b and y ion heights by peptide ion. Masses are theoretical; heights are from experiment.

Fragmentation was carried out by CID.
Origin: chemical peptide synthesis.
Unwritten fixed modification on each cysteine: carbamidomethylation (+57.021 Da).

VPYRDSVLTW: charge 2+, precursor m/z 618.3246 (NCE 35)
197.128	3	b2
205.097	45	y1
306.145	58	y2
316.164	20	b5++
360.192	2	b3
409.214	1	b7++
419.229	10	y3
438.732	3	y7++
465.756	6	b8++
516.293	49	b4
518.297	12	y4
520.264	3	y8++
568.790	47	y9++
605.329	4	y5
631.320	7	b5
718.352	7	b6
720.356	6	y6
817.420	40	b7
876.457	4	y7
930.504	100	b8
1031.552	86	b9
1039.521	4	y8
1136.573	5	y9

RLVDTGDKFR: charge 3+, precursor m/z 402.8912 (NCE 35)
225.645	3	y3++
270.192	1	b2
283.158	2	y4++
311.669	4	y5++
322.187	4	y2
362.193	100	y6++
369.261	1	b3
450.282	3	y3
484.288	55	b4
525.783	1	y9++
565.309	3	y4
622.331	1	y5
757.384	2	b7

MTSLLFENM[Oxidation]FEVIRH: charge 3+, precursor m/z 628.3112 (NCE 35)
233.095	5	b2
312.178	3	y2
327.190	1	y5++
400.724	5	y6++
425.262	4	y3
433.212	3	b4
474.242	1	y7++
524.330	7	y4
531.263	6	y8++
546.296	10	b5
595.785	15	y9++
653.373	5	y5
669.319	51	y10++
693.364	3	b6
725.861	39	y11++
782.403	11	y12++
800.441	5	y6
822.407	3	b7
825.919	100	y13++
864.428	6	b14++
876.443	34	y14++

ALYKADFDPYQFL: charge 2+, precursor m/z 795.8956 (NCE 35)
279.170	16	y2
348.192	2	b3
407.229	6	y3
462.727	2	b8++
476.287	9	b4
511.253	4	b9++
547.324	7	b5
570.292	2	y4
592.785	6	b10++
656.814	67	b11++
662.351	20	b6
667.345	56	y5
703.835	33	y11++
730.348	100	b12++
760.377	17	y12++
782.372	46	y6
809.419	51	b7
924.446	63	b8
929.440	9	y7
1021.499	2	b9
1044.467	5	y8
1115.504	15	y9
1184.562	24	b10
1243.599	7	y10
1312.621	60	b11

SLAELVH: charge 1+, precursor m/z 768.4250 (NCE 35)
255.145	22	y2
272.160	6	b3
368.229	21	y3
401.203	17	b4
497.272	16	y4
514.287	86	b5
568.309	63	y5
613.356	100	b6

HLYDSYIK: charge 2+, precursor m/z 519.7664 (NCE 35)
251.150	49	b2
260.197	4	y2
414.214	3	b3
423.260	1	y3
510.292	48	y4
529.241	21	b4
616.273	4	b5
625.319	8	y5
779.336	17	b6
788.383	100	y6
892.420	22	b7
901.467	32	y7

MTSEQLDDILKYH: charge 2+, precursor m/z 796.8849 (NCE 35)
319.140	39	y2
320.127	5	b3
394.719	4	y6++
447.235	47	y3
449.170	8	b4
452.232	2	y7++
560.319	51	y4
572.803	12	y9++
577.229	14	b5
637.325	23	y10++
673.403	71	y5
680.841	78	y11++
690.313	44	b6
719.350	25	b12++
731.365	66	y12++
788.430	96	y6
805.340	8	b7
903.457	90	y7
920.367	41	b8
1016.541	87	y8
1033.451	29	b9
1144.600	24	y9
1146.535	28	b10
1273.642	10	y10
1274.630	20	b11
1360.674	15	y11
1437.693	100	b12
1461.722	4	y12

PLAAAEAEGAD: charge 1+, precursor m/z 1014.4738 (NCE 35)
353.218	4	b4
424.255	8	b5
553.298	23	b6
591.226	4	y6
624.335	29	b7
662.263	5	y7
733.300	4	y8
753.378	63	b8
804.337	3	y9
810.399	40	b9
881.436	100	b10

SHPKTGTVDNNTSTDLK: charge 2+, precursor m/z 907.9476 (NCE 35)
450.246	2	b4
519.254	1	b10++
563.304	2	y5
608.315	1	b6
664.351	2	y6
709.363	1	b7
778.394	19	y7
795.902	100	y15++
808.431	4	b8
834.895	8	b16++
864.432	2	y16++
892.437	12	y8
923.458	6	b9
1007.464	7	y9
1106.532	3	y10
1151.544	2	b11
1207.580	2	y11
1252.592	2	b12
1264.602	7	y12
1365.649	12	y13
1493.744	1	y14
1555.698	7	b15
1590.797	10	y15

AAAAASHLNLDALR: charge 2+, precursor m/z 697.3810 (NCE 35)
214.119	8	b3
285.156	16	b4
288.203	7	y2
347.188	6	b8++
356.193	10	b5
359.240	67	y3
443.225	6	b6
460.751	2	b10++
474.267	19	y4
476.272	28	y8++
518.265	2	b11++
519.788	21	y9++
553.783	3	b12++
555.307	34	y10++
580.284	26	b7
587.351	19	y5
590.825	51	y11++
610.325	1	b13++
626.344	64	y12++
661.862	7	y13++
701.394	11	y6
807.411	14	b9
814.478	82	y7
920.495	15	b10
951.537	84	y8
1035.522	55	b11
1038.569	100	y9
1106.559	11	b12
1109.606	43	y10
1180.643	14	y11
1219.643	18	b13
1251.680	3	y12

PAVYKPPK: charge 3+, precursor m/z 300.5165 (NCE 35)
147.113	13	y1
169.097	25	b2
171.113	42	y3++
235.160	4	y4++
244.166	30	y2
268.166	37	b3
280.166	31	b5++
316.692	4	y5++
328.692	18	b6++
341.218	100	y3
366.226	19	y6++
377.218	23	b7++
401.745	73	y7++
431.229	25	b4
469.313	4	y4
559.324	3	b5

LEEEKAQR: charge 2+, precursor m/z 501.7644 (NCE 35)
175.119	10	y1
243.134	40	b2
251.658	4	y4++
303.178	12	y2
316.180	3	y5++
372.177	100	b3
374.215	48	y3
380.701	33	y6++
445.222	29	y7++
629.314	5	b5
631.352	50	y5
700.351	7	b6
760.395	80	y6
828.410	9	b7
889.437	5	y7

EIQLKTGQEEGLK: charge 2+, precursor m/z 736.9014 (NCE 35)
317.218	12	y3
371.193	19	b3
446.261	10	y4
484.277	10	b4
551.809	5	y10++
575.304	7	y5
607.307	45	b11++
612.372	5	b5
615.838	24	y11++
672.380	29	y12++
703.362	5	y6
713.419	12	b6
760.384	43	y7
861.431	100	y8
898.499	2	b8
989.526	50	y9
1027.542	5	b9
1102.610	29	y10
1156.584	7	b10
1213.606	5	b11
1230.669	5	y11
1326.690	7	b12